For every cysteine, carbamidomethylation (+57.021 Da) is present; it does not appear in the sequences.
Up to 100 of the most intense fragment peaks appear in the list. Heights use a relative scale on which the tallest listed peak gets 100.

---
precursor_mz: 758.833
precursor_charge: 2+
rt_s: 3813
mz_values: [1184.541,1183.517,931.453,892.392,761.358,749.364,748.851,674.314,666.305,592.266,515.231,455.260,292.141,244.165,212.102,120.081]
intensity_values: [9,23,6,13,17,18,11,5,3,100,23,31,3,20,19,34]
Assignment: DAFPGHMSGGEQQR
Certainty: 90%
Runners-up: none
Mods: none
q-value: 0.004
Protein match: Histidine lysine / arginine / ornithine ABC transporter-ATP binding subunit (hisP, Q88EI0)
Position in protein: 144-157
Annotation:
120.081 imm(F)
292.141 int. PGH
515.231 y9++
592.266 y11++
674.314 y6
761.358 y7
892.392 y8
1183.517 y11

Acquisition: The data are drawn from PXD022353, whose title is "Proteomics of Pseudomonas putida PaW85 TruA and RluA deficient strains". Organism(s): Pseudomonas putida KT2440. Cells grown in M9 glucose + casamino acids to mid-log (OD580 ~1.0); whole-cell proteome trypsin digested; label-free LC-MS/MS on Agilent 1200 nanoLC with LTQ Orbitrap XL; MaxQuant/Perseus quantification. Experimental condition: strain: PaW85 (KT2440 isogenic); material: whole cells; genotype: truA deletion; medium: M9 glucose + casamino acids; time: mid-log phase. The sample was digested using trypsin. Tandem mass spectra were obtained on LTQ Orbitrap XL.